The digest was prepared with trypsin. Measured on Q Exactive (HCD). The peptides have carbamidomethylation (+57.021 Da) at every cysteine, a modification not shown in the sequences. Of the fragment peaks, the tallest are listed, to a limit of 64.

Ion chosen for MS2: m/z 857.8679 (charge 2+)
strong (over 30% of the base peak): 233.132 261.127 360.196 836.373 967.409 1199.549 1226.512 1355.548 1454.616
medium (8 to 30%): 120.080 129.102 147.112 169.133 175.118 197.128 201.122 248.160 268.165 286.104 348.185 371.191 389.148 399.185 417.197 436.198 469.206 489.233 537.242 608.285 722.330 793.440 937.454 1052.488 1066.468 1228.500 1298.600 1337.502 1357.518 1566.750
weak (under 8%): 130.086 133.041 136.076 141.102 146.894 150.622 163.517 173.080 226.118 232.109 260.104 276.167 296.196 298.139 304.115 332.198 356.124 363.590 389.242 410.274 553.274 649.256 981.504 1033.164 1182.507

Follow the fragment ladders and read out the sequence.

The precursor sits at m/z 857.8679 with charge 2+, so the neutral mass is 1713.721 Da.

y ions read from the C-terminal end; the starting point is water plus a proton (19.018):
y1 175.118: +156.100 = R
y2 276.167: +101.049 = T
y3 436.198: +160.031 = C(+57.02)
y4 537.242: +101.044 = T
y5 608.285: +71.043 = A
y6 722.330: +114.045 = N
y7 836.373: +114.043 = N
y8 967.409: +131.036 = M
y9 1066.468: +99.059 = V
y10 1226.512: +160.044 = C(+57.02)
y11 1355.548: +129.036 = E
y12 1454.616: +99.068 = V
MH+ minus the last y ion: 260.11 = possibly L/I + M(+15.99), or P + Y (order not shown)

b ions, from the N-terminus, starting at a proton (1.007):
b2 261.127: +260.120 = possibly L/I + M(+15.99), or P + Y (order not shown)
b3 360.196: +99.069 = V
b4 489.233: +129.037 = E
b5 649.256: +160.023 = C(+57.02)

Together the steps give (260.120 Da)VECVMNNATCTR, with each open stretch written as its mass.

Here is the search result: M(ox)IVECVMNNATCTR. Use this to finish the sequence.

260.120: M(ox)I, 260.119 by calculation
Calculated mass 1713.731 Da; observed 1713.721 Da.

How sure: probable
Matched peaks:
mz,ion
175.118,y1
197.128,b2-CH4SO
233.132,a2
261.127,b2
276.167,y2
296.196,b3-CH4SO
332.198,a3
360.196,b3
389.148,int(VEC)
436.198,y3
489.233,b4
537.242,y4
608.285,y5
649.256,b5
722.330,y6
836.373,y7
967.409,y8
1066.468,y9
1226.512,y10
1355.548,y11
1454.616,y12